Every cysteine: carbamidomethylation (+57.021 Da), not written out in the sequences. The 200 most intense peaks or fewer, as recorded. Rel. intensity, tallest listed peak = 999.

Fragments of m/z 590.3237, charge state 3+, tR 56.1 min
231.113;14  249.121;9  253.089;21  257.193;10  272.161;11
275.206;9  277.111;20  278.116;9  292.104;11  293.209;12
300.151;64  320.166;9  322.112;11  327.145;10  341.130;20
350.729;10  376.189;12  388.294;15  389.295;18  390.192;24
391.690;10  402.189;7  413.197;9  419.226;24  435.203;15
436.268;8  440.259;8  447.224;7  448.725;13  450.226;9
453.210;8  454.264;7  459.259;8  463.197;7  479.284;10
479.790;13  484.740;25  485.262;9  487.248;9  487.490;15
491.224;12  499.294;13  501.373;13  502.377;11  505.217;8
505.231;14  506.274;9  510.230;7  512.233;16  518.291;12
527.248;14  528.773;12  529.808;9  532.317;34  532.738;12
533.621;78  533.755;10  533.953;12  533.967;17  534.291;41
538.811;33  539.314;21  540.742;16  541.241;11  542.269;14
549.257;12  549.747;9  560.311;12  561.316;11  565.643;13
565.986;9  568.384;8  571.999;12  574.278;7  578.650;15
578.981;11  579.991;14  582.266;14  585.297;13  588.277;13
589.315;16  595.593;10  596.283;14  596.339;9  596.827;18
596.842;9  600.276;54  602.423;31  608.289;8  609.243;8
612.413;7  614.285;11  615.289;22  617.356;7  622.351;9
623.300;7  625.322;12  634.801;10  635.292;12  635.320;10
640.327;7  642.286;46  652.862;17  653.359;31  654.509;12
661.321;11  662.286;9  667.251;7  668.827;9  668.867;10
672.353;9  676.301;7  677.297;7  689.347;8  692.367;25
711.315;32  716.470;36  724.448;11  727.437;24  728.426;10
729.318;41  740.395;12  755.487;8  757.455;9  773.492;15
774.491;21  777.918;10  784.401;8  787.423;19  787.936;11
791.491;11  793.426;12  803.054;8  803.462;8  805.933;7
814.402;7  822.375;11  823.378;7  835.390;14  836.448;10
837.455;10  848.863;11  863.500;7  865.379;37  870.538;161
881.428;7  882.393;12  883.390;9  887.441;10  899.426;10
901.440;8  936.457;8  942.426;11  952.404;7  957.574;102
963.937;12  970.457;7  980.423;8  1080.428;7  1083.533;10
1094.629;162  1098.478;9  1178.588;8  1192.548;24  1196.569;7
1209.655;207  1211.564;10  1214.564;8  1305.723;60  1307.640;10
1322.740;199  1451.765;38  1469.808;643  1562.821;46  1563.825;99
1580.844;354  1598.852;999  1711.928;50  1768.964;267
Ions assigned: 272.161 a3, 275.206 y2, 300.151 b3, 388.294 y3, 419.226 a4, 447.224 b4, 453.210 int(LDHS), 479.284 y9(2+), 501.373 y4, 505.231 int(EFLD), 527.248 b10(2+), 533.621 y14(3+), 533.953 y14(3+)+i, 538.811 y10-H2O(2+), 539.314 y10-H2O(2+)+i, 560.311 b5, 596.339 int(PGNTLI), 596.827 y11-NH3(2+), 602.423 y5, 634.801 b12(2+), 652.862 y12-H2O(2+), 653.359 y12-NH3(2+), 716.470 y6, 755.487 y7-H2O, 773.492 y7, 870.538 y8, 881.428 b8-H2O, 899.426 b8, 957.574 y9, 1094.629 y10, 1209.655 y11, 1305.723 y12-NH3, 1322.740 y12, 1469.808 y13, 1580.844 y14-H2O, 1598.852 y14, 1711.928 y15, 1768.964 precursor
Best hit: GIEFLDHSPGNTLIKK
Est. probability: 99%
Modifications: none
Calculated mass: 1767.9519 Da
Backbone bonds with an ion: 14 of 15
Protein match: Kdo domain containing protein (SAMN05444388_105263, A0A1M5P7I4)
Protein's organism: Flavobacterium johnsoniae
Neutral mass: 1767.949 Da
Residues the ladder does not order: none

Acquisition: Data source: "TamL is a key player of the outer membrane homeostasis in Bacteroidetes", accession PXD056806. Species: Flavobacterium johnsoniae. Recorded for this sample: medium: CYE medium. Cleaved with trypsin. Data acquired on timsTOF Pro.